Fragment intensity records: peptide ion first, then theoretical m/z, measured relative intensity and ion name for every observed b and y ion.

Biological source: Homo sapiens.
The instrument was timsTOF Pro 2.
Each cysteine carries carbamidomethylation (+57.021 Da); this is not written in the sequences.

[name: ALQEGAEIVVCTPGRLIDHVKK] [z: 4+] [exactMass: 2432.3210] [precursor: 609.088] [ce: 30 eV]
m/z | Relative | Annotation
275.208 | 265 | y2
313.187 | 205 | b3
374.276 | 181 | y3
442.230 | 370 | b4
499.251 | 225 | b5
511.335 | 210 | y4
533.330 | 349 | y9^2
570.288 | 168 | b6
581.856 | 346 | y10^2
626.362 | 218 | y5
632.380 | 320 | y11^2
699.331 | 131 | b7
712.396 | 999 | y12^2
761.930 | 959 | y13^2
791.406 | 244 | b15^2
811.464 | 716 | y14^2
812.415 | 530 | b8
852.530 | 173 | y7
868.006 | 118 | y15^2
911.483 | 134 | b9
932.527 | 186 | y16^2
968.046 | 212 | y17^2
996.557 | 252 | y18^2
1061.078 | 207 | y19^2

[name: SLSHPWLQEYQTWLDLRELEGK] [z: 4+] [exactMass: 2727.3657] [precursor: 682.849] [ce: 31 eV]
m/z | Relative | Annotation
204.134 | 447 | y2
354.677 | 536 | b6^2
422.748 | 161 | y7^2
425.214 | 500 | b4
446.261 | 242 | y4
475.248 | 218 | b8^2
480.261 | 479 | y8^2
536.803 | 649 | y9^2
539.769 | 633 | b9^2
621.301 | 524 | b10^2
629.843 | 999 | y10^2
680.367 | 878 | y11^2
708.346 | 419 | b6
731.405 | 451 | y6
735.854 | 620 | b12^2
744.396 | 866 | y12^2
821.430 | 709 | b7
825.928 | 508 | y13^2
844.489 | 370 | y7
885.436 | 516 | b14^2
890.449 | 407 | y14^2
949.489 | 238 | b8
954.479 | 286 | y15^2
959.516 | 270 | y8
1072.600 | 282 | y9
1078.532 | 205 | b9
1152.587 | 258 | y18^2
1241.595 | 334 | b10
1258.679 | 189 | y10
1359.727 | 290 | y11
1470.701 | 93 | b12
1487.785 | 250 | y12

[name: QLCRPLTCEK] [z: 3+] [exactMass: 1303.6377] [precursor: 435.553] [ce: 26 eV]
m/z | Relative | Annotation
436.186 | 730 | y3
452.239 | 891 | y7^2
532.255 | 580 | y8^2
537.234 | 748 | y4
588.797 | 999 | y9^2
650.318 | 485 | y5
747.371 | 568 | y6
1158.539 | 335 | b9

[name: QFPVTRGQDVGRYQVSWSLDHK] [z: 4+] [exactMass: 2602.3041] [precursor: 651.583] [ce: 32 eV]
m/z | Relative | Annotation
276.134 | 683 | b2
284.172 | 359 | y2
373.187 | 474 | b3
399.199 | 532 | y3
472.255 | 755 | b4
512.283 | 697 | y4
515.259 | 747 | b9^2
599.315 | 668 | y5
671.355 | 769 | b12^2
709.862 | 999 | y11^2
738.373 | 481 | y12^2
785.394 | 762 | y6
787.907 | 834 | y13^2
845.421 | 625 | y14^2
872.426 | 489 | y7
909.450 | 597 | y15^2
909.966 | 819 | b16^2
971.495 | 216 | y8

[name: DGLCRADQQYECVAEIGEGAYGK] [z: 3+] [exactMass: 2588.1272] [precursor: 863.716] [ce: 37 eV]
m/z | Relative | Annotation
286.140 | 307 | b3
367.198 | 485 | y3
438.235 | 311 | y4
446.170 | 409 | b4
495.256 | 275 | y5
522.730 | 538 | b9^2
547.280 | 639 | y11^2
604.262 | 380 | b10^2
624.299 | 303 | y6
627.295 | 364 | y12^2
668.783 | 611 | b11^2
673.309 | 352 | b6
681.320 | 728 | y7
691.816 | 461 | y13^2
748.798 | 999 | b12^2
788.336 | 121 | b7
794.404 | 522 | y8
798.333 | 307 | b13^2
833.851 | 49 | b14^2
898.372 | 307 | b15^2
901.407 | 178 | y16^2
916.394 | 239 | b8
923.447 | 619 | y9
954.914 | 328 | b16^2
983.425 | 570 | b17^2
994.439 | 295 | y18^2
994.484 | 639 | y10
1044.453 | 328 | b9
1093.552 | 271 | y11
1111.976 | 295 | b20^2
1207.516 | 315 | b10
1222.018 | 146 | b22^2
1253.583 | 348 | y12
1336.559 | 263 | b11
1382.626 | 283 | y13
1496.589 | 117 | b12

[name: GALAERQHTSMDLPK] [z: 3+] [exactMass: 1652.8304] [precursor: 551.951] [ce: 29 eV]
m/z | Relative | Annotation
242.150 | 361 | b3
244.166 | 225 | y2
357.250 | 352 | y3
396.202 | 166 | y7^2
432.228 | 240 | b8^2
464.731 | 169 | y8^2
482.752 | 169 | b9^2
526.268 | 199 | b10^2
591.788 | 171 | b11^2
598.331 | 179 | b6
603.317 | 169 | y5
606.811 | 240 | y10^2
649.301 | 999 | b12^2
671.333 | 199 | y11^2
690.349 | 303 | y6
705.843 | 182 | b13^2
706.851 | 597 | y12^2
726.389 | 184 | b7
754.370 | 128 | b14^2
763.393 | 456 | y13^2
791.397 | 110 | y7
863.448 | 123 | b8
928.456 | 125 | y8
964.496 | 99 | b9
1056.514 | 208 | y9

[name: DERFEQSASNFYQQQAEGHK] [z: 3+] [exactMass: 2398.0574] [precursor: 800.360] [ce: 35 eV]
m/z | Relative | Annotation
341.193 | 752 | y3
399.199 | 550 | y7^2
463.228 | 651 | y8^2
470.236 | 651 | y4
525.728 | 563 | b9^2
541.273 | 999 | y5
544.760 | 974 | y9^2
582.749 | 904 | b10^2
618.294 | 734 | y10^2
656.284 | 455 | b11^2
669.331 | 487 | y6
797.390 | 373 | y7
797.866 | 443 | y14^2
801.845 | 702 | b13^2
805.348 | 455 | b6
892.380 | 272 | b7
925.449 | 126 | y8
926.416 | 468 | y16^2
929.903 | 322 | b15^2
963.417 | 379 | b8
965.422 | 120 | b16^2
1050.449 | 860 | b9
1058.454 | 291 | b18^2
1088.512 | 341 | y9
1126.983 | 828 | b19^2
1164.492 | 468 | b10
1311.560 | 386 | b11
1349.623 | 57 | y11
1474.623 | 538 | b12
1602.682 | 253 | b13

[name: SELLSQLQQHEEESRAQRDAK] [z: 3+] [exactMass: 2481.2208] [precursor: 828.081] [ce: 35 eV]
m/z | Relative | Annotation
330.166 | 653 | b3
530.282 | 179 | b5
688.374 | 237 | y6
771.425 | 462 | b7
792.380 | 918 | y13^2
856.409 | 497 | y14^2
899.483 | 306 | b8
976.980 | 525 | y16^2
1020.496 | 629 | y17^2
1077.038 | 999 | y18^2
1133.580 | 473 | y19^2

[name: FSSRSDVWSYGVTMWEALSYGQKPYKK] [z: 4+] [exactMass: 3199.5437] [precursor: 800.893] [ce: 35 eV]
m/z | Relative | Annotation
275.208 | 330 | y2
340.654 | 480 | b6^2
390.188 | 779 | b7^2
483.227 | 366 | b8^2
526.743 | 574 | b9^2
606.343 | 496 | y10^2
608.275 | 425 | b10^2
636.786 | 303 | b11^2
641.861 | 401 | y11^2
680.300 | 283 | b6
706.383 | 346 | y12^2
736.844 | 346 | b13^2
779.368 | 999 | b7
799.422 | 468 | y13^2
802.364 | 106 | b14^2
864.943 | 334 | y14^2
915.466 | 889 | y15^2
965.001 | 393 | y16^2
965.448 | 283 | b8
993.511 | 472 | y17^2
1052.480 | 122 | b9
1075.043 | 543 | y18^2
1118.559 | 315 | y19^2
1272.564 | 145 | b11
1472.680 | 173 | b13

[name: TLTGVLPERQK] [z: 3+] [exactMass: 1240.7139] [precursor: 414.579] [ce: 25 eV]
m/z | Relative | Annotation
215.139 | 704 | b2
329.188 | 972 | y5^2
385.730 | 838 | y6^2
514.298 | 818 | y9^2
560.315 | 965 | y4
585.361 | 557 | b6
657.368 | 670 | y5
770.452 | 999 | y6
811.456 | 543 | b8
869.520 | 630 | y7
926.542 | 724 | y8

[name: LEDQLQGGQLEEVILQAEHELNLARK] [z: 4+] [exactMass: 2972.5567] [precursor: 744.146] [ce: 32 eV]
m/z | Relative | Annotation
243.134 | 263 | b2
357.735 | 220 | y6^2
358.161 | 178 | b3
374.251 | 171 | y3
486.219 | 563 | b4
487.335 | 195 | y4
490.785 | 254 | y8^2
555.307 | 193 | y9^2
590.825 | 185 | y10^2
599.304 | 408 | b5
601.378 | 101 | y5
654.855 | 377 | y11^2
711.397 | 999 | y12^2
714.462 | 129 | y6
727.362 | 716 | b6
767.939 | 852 | y13^2
784.384 | 46 | b7
817.473 | 437 | y14^2
841.405 | 172 | b8
843.505 | 30 | y7
881.994 | 932 | y15^2
946.515 | 792 | y16^2
969.464 | 392 | b9
980.564 | 13 | y8
1003.057 | 395 | y17^2
1067.087 | 63 | y18^2
1082.548 | 197 | b10
1095.598 | 78 | y19^2
1109.606 | 83 | y9
1124.108 | 392 | y20^2
1130.558 | 126 | b20^2
1180.643 | 96 | y10
1188.138 | 119 | y21^2
1211.590 | 154 | b11
1244.122 | 141 | b22^2
1308.702 | 80 | y11
1308.709 | 36 | y23^2
1340.633 | 299 | b12
1439.701 | 32 | b13
1534.870 | 75 | y13

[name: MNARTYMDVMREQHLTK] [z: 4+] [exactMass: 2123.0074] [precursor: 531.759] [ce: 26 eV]
m/z | Relative | Annotation
248.160 | 159 | y2
473.229 | 198 | b4
492.207 | 322 | b8^2
521.777 | 219 | y8^2
571.311 | 434 | y9^2
628.824 | 999 | y10^2
694.345 | 275 | y11^2
737.340 | 196 | b6
775.876 | 350 | y12^2
813.863 | 175 | b13^2
826.400 | 226 | y13^2
983.407 | 243 | b8

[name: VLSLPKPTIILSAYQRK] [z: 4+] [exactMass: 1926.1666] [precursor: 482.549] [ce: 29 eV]
m/z | Relative | Annotation
645.382 | 781 | y11^2
665.373 | 548 | y5
752.405 | 811 | y6
865.489 | 579 | y7
978.573 | 353 | y8
1289.758 | 999 | y11